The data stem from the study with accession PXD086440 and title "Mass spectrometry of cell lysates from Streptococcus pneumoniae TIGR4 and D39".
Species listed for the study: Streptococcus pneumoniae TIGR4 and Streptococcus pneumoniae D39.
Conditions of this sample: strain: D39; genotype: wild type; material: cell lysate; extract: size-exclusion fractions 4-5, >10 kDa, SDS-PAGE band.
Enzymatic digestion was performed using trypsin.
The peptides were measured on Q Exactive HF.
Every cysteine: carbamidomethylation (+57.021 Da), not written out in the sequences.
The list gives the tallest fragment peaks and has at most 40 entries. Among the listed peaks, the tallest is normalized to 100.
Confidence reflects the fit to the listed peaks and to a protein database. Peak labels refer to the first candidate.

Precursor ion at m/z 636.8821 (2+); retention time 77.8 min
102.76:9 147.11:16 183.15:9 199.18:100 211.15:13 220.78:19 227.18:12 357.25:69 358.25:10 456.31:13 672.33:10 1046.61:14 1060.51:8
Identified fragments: {"147.11": "y1", "357.25": "y3", "227.18": "b2", "199.18": "a2", "183.15": "int PL-CO", "211.15": "int PL"}
Sequences that fit:
1. LIGTGDLFVPLK [probable, 90%]
PTMs: none | Elemental formula: C61H101N13O16 | Calculated mass: 1271.7489 Da | Precursor error: +0.6 ppm | Explained intensity: 73% | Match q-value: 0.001 | From protein: UDP-N-acetylmuramoyl-tripeptide--D-alanyl-D-alanine ligase (murF, A0A0H2ZN51)